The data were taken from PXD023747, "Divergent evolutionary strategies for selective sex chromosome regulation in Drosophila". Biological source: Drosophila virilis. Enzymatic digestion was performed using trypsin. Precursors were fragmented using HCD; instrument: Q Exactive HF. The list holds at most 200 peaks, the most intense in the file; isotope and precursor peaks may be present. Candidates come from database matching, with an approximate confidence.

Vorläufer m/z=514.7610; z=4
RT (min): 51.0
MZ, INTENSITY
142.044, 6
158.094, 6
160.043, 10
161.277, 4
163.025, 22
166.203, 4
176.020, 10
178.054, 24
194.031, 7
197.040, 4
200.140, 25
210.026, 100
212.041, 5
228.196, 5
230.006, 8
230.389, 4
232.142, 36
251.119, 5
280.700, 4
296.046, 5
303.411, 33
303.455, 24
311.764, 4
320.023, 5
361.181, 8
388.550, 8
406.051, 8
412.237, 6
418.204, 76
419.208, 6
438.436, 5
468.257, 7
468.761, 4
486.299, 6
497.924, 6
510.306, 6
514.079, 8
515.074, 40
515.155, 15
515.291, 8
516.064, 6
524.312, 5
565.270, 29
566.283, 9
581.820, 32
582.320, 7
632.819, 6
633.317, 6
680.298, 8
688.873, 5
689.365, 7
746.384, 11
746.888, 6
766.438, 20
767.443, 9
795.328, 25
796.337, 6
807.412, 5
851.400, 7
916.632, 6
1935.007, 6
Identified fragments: [(158.094, "y1-NH3"), (200.140, "a2"), (232.142, "y2"), (361.181, "y3"), (418.204, "y4"), (419.208, "y4 iso1"), (497.924, "b13+++"), (524.312, "b9++"), (565.270, "y5"), (581.820, "b10++"), (582.320, "b10++ iso1"), (680.298, "y6"), (688.873, "b12++"), (746.384, "b13++"), (746.888, "b13++ iso1"), (795.328, "y7"), (796.337, "y7 iso1")]
Putative peptide: NLKGLRVEHDVDDFGEGR
Assignment confidence: very likely
PTMs: none
Monoisotopic mass: 2055.0134 Da
Bonds covered: 8 of 17